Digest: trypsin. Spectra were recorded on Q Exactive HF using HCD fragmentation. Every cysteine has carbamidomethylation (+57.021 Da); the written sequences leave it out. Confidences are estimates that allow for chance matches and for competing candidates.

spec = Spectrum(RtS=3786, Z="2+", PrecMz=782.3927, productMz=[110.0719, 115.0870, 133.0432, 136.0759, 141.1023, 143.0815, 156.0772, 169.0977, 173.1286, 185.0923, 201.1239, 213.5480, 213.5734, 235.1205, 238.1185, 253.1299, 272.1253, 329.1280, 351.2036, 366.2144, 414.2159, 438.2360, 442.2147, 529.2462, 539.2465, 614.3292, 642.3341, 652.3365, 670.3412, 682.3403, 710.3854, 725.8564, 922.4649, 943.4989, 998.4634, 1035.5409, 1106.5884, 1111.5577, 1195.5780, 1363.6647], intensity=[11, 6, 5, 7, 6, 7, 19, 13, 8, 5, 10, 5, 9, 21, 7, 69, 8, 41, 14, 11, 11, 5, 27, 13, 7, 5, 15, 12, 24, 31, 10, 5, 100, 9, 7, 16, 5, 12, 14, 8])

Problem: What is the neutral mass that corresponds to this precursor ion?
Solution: Using (m/z − 1.00728) × 2, the mass is 1562.771 Da.

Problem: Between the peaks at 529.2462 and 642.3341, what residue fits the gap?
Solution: They sit 113.0879 apart, and that matches leucine or isoleucine (L/I) (residue mass 113.0841).

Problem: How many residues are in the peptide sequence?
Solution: 15 residues.

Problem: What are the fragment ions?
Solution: 922.46 [y9]; 253.13 [y2]; 329.13 [int. PAC]; 682.34 [y13²⁺]; 442.21 [int. PACL]; 235.12 [y2-H2O]; 156.08 [y1]; 1035.54 [y10]; 642.33 [b6]; 351.20 [b4-H2O]; 1195.58 [y11]; 529.25 [b5]; 169.10 [int. PA]; 366.21 [y3]; 110.07 [imm(H)]; 201.12 [b2]; 710.39 [y7]; 173.13 [a2]; 1363.66 [y13]; 998.46 [b10]; 141.10 [int. PA-CO]; 133.04 [imm(C(cam))]; 725.86 [y14²⁺]; 185.09 [int. SP]

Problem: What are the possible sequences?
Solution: ISPACLPDSGSILPH
Est. probability: 0.99

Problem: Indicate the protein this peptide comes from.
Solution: pancreatic elastase II (ela2, F1Q5I4), residues 134 to 148.

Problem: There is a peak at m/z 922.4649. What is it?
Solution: Ion: y9. m/z: 922.4649. Corresponds to the last 9 residues (PDSGSILPH), charge 1+.

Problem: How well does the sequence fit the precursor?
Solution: Theory gives m/z 782.3954; the error is then -3.5 ppm.